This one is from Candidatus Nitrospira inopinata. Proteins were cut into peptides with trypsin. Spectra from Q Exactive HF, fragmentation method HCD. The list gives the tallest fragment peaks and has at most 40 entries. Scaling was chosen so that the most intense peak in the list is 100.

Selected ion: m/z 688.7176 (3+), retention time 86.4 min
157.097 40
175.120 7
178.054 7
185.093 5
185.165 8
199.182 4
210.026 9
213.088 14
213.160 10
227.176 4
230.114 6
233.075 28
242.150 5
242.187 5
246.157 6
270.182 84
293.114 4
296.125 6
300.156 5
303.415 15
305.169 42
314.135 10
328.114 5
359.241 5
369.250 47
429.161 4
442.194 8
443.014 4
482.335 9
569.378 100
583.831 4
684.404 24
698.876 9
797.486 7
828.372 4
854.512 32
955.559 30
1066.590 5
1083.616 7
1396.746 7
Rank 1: [+43.0058]-LLVLADPDTQTGLDPLLAR (prob. 90%)
Mods: carbamylation on the N-terminus
Formula: C91H154N24O30
Calculated mass: 2063.1263 Da
Matched intensity: 81%
Bond coverage: 14 of 18
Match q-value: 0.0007
Source protein: ABC-type uncharacterized transport system domain-containing protein (NITINOP_1700, A0A0S4KQF7)
Organism: Candidatus Nitrospira
Observed mass: 2063.131 Da
Peak labels: 157.097: b1, 175.120: y1, 185.093: int(DP-CO), 185.165: int(LV-CO), 199.182: int(LL-CO), 213.088: int(DP), 213.160: int(LV), 227.176: int(LL), 230.114: int(TQ), 242.187: a2, 246.157: y2, 270.182: b2, 296.125: int(PDT-H2O), 300.156: int(LAD), 314.135: int(PDT), 328.114: int(DPD), 359.241: y3, 369.250: b3, 429.161: int(DPDT), 442.194: int(PDTQ), 482.335: b4, 569.378: y5, 583.831: y11-H2O²⁺, 684.404: y6, 698.876: y13²⁺, 797.486: y7, 854.512: y8, 955.559: y9, 1066.590: y10-NH3, 1083.616: y10, 1396.746: y13